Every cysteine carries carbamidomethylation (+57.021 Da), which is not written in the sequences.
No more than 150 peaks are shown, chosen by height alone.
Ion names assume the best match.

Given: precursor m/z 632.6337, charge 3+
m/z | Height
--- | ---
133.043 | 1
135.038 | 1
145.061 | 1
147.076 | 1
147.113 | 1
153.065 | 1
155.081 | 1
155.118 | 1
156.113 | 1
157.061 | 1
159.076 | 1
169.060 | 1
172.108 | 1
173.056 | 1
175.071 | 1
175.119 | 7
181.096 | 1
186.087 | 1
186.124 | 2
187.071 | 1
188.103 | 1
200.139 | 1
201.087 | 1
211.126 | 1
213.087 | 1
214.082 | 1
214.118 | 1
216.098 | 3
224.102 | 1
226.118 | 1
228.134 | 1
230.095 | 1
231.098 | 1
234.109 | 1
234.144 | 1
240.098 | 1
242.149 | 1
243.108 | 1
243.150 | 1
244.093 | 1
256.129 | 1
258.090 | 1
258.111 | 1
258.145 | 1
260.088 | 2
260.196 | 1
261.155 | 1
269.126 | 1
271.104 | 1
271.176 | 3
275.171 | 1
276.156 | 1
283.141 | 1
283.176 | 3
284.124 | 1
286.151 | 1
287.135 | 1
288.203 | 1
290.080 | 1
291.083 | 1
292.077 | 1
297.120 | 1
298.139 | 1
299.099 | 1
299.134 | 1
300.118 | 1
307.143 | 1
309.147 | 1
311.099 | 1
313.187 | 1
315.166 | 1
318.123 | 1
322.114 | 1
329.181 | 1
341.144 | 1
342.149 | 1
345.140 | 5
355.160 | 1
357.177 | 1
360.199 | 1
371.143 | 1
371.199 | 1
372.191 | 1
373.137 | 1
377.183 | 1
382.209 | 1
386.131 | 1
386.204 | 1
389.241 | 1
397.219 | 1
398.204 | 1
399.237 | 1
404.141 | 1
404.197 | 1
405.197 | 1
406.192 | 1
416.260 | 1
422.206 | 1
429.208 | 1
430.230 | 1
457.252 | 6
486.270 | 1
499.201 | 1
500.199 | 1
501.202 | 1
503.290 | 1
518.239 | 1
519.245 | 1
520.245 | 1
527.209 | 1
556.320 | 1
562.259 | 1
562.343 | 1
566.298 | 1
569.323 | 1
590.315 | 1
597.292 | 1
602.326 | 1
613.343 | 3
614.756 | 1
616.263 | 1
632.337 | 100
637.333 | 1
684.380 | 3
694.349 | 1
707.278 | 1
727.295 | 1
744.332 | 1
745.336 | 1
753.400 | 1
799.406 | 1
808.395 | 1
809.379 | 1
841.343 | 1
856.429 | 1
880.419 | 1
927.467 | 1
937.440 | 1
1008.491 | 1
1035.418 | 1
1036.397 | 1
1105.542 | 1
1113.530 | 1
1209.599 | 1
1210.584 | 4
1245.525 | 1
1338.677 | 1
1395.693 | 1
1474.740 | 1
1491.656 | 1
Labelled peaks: 175.12: y1, 360.20: y3, 457.25: y4, 556.32: y5, 613.34: y6, 684.38: y7, 799.41: y8, 856.43: y9, 927.47: y10, 1113.53: y12, 1210.58: y13, 1338.68: y14, 1395.69: y15, 145.06: b2, 404.14: b5, 286.15: y2-NH3, 520.25: y11-NH3++, 1474.74: y16-H2O, 214.08: b3-H2O, 271.10: b4-H2O, 386.13: b5-H2O, 228.13: internal AGV, 240.10: internal GEA-H2O, 244.09: internal AGN[+0.9840], 258.11: internal GEA, 260.09: internal SGD, 283.14: internal PGQ, 283.18: internal PGK, 284.12: internal PGE, 355.16: internal PGEA, 373.14: internal EAGN[+0.9840], 382.21: internal VPGQ, 398.20: internal DPGK, 527.21: internal PGEAGN[+0.9840], 566.30: internal PGKPGE
Ranking: {"GSSGDPGKPGEAGN[+0.9840]AGVPGQR": 0.99}
Elemental formula: C76H122N26O31
Precursor error: +1.2 ppm
Backbone bonds with an ion: 15 of 20
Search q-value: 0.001
Source protein: Collagen type V alpha 2 chain (COL5A2, A0A8C0N620)
Protein's organism: Canis lupus
Stretches of unproven order: G1-S2, S3-D5, G10-E11, G19-Q20

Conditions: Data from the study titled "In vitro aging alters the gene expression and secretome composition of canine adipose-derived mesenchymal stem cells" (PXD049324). This one is from Canis lupus familiaris. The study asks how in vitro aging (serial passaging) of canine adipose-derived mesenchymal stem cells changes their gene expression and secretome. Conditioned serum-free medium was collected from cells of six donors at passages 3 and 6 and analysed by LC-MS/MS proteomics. Recorded for this sample: strain: adipose-derived mesenchymal stem cells; material: secretome (conditioned culture medium); health: healthy donor; medium: serum-free DMEM low glucose, 48 h; extract: TCA/deoxycholate protein precipitation, trypsin digest. The proteins had been digested by trypsin. What were the spectra measured on? Q Exactive Plus.